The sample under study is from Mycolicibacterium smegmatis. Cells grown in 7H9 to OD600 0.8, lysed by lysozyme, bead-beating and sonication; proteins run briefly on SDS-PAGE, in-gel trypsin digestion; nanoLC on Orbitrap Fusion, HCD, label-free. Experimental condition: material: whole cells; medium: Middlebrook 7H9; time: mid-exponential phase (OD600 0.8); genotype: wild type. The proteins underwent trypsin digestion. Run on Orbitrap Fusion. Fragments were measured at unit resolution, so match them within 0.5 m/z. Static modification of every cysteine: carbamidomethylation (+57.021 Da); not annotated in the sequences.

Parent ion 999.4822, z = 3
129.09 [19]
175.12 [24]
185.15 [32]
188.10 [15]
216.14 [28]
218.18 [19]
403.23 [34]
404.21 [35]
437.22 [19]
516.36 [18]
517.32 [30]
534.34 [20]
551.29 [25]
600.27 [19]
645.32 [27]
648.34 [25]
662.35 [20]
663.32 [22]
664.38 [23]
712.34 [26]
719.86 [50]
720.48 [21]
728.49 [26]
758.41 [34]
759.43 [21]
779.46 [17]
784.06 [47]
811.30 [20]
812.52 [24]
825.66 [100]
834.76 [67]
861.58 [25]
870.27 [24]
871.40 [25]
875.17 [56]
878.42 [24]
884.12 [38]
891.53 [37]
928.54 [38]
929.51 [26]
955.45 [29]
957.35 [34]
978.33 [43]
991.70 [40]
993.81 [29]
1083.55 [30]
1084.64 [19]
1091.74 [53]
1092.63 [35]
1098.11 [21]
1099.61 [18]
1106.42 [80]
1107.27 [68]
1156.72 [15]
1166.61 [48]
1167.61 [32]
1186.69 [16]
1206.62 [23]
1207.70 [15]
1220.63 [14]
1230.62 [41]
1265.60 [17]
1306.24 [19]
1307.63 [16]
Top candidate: GTIDGRPVGVFSHDQTVFQGSVGEM(+15.99)FGR
Match confidence: 90%
Mods: oxidation on M25; Molecular formula: C130H198N38O42S; Calculated monoisotopic mass: 2995.4247 Da; Precursor error: +0.0 ppm; Intensity explained: 31%; Cleavages seen: 13 of 27; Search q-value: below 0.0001; Observed mass: 2995.425 Da
Peak labels: b16++ (834.76), b17-H2O++ (875.17), b14++ (719.86), b15++ (784.06), y11+ (1230.62), b17++ (884.12), b18++ (957.35), y10+ (1083.55), precursor-H2O+++ (993.81), y9+ (955.45), y6+ (712.34), y1+ (175.12), b13++ (662.35), y7+ (811.30), y10+ isotope (1084.64), b6+ (600.27), b11+ (1099.61), b8-NH3+ (779.46), b12+ (1186.69)